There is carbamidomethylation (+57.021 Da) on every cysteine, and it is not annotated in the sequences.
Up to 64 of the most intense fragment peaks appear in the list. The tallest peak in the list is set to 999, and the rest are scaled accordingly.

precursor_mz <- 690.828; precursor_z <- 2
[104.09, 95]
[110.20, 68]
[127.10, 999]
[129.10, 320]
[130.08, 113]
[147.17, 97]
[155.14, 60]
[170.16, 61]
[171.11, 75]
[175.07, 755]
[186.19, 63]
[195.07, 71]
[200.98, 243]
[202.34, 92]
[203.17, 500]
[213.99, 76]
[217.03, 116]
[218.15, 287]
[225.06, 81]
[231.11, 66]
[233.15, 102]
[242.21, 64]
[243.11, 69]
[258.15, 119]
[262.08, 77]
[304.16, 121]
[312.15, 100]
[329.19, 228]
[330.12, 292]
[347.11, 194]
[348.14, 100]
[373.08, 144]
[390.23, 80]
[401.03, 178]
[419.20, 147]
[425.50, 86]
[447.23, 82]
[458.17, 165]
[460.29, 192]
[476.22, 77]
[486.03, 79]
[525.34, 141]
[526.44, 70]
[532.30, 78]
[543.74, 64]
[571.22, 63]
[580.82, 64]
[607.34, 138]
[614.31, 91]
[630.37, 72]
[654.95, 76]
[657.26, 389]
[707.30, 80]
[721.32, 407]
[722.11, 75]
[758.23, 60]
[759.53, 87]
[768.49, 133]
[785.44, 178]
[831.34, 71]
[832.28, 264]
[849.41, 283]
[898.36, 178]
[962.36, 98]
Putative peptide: AMTDLQNM[Oxidation]LEAK
ID confidence: very strong
Close rivals: nothing close
Molecular formula: C56H97N15O21S2
Theoretical neutral mass: 1379.6425 Da
Intensity explained: 40%
Bond coverage: 10 of 11
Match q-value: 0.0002
Neutral mass: 1379.641 Da
Order not fixed by the main ion series: A1-M2
Interpreted peaks:
104.09  immonium M
129.10  y1-H2O+
147.17  y1+
175.07  a2+
203.17  b2+
218.15  y2+
304.16  b3+
329.19  y3-H2O+
347.11  y3+
419.20  b4+
425.50  y7++
460.29  y4+
532.30  b5+
580.82  y10-H2O++
607.34  y5+
721.32  y6+
831.34  y7-H2O+
849.41  y7+

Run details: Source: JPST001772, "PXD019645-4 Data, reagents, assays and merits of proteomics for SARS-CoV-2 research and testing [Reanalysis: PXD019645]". Protease used: trypsin. Which instrument? Orbitrap Fusion Lumos. MS2 resolution: low (0.5 m/z tolerance).